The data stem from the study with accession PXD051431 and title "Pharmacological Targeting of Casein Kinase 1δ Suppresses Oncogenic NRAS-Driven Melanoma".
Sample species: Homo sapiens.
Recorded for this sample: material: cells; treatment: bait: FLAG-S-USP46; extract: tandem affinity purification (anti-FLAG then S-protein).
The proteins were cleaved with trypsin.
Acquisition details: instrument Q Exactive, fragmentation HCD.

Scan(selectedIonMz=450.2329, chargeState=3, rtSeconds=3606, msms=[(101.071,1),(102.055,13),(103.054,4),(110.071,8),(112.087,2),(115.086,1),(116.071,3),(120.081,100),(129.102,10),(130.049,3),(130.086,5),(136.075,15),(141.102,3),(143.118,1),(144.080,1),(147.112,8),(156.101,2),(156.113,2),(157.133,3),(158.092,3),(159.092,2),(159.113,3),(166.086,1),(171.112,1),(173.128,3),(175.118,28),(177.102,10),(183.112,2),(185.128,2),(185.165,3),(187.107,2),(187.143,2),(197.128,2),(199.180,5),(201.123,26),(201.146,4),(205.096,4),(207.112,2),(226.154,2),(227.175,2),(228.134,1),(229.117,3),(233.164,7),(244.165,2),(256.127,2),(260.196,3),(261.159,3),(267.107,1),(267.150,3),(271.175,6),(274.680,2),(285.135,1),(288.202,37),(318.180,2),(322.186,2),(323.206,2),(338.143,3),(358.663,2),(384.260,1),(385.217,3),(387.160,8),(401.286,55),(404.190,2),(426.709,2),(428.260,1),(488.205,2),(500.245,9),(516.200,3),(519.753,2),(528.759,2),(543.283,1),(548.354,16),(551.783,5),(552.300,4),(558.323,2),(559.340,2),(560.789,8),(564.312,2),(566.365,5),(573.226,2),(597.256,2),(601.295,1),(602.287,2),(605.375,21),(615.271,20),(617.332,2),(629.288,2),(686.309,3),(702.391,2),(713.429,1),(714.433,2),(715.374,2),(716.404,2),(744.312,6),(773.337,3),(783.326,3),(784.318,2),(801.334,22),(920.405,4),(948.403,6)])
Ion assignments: y1 +R (175.118), y2 +I (288.202), y3 +I (401.286), y3^2 (201.146), y4 +F (548.354), y4^2 (274.680), y5 +G (605.375), y9^2 (560.789), y10^2 +I (617.332), b2 +N[Deamidated]I (229.117), b3 +R (385.217), b4 +D (500.245), b5 +D (615.271), b6 +E (744.312), b7 +G (801.334), b8 +F (948.403), y1-17 (158.092), y2-17 (271.175), y3-17 (384.260), y6-18 (716.404), y9-18^2 (551.783), b5-18 (597.256), b7-18 (783.326), a2 (201.123), a7 (773.337), a8 (920.405), int GF-28 (177.102), int II-28 (199.180), int GF (205.096), int II (227.175), int FI-28 (233.164), int FI (261.159), int GFI (318.180), int RDD (387.160), int RDDE (516.200), immonium E (102.055), immonium R-17 (112.087), immonium F (120.081)
Leading candidate: N[Deamidated]IRDDEGFIIR (firm)
Modified residues: deamidation on N1; Calculated monoisotopic mass: 1347.6783 Da; Mass error: -1.0 ppm; Explained intensity: 73%; Bonds covered: 10 of 10; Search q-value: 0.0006; Taxon: Homo sapiens; Precursor neutral mass: 1347.677 Da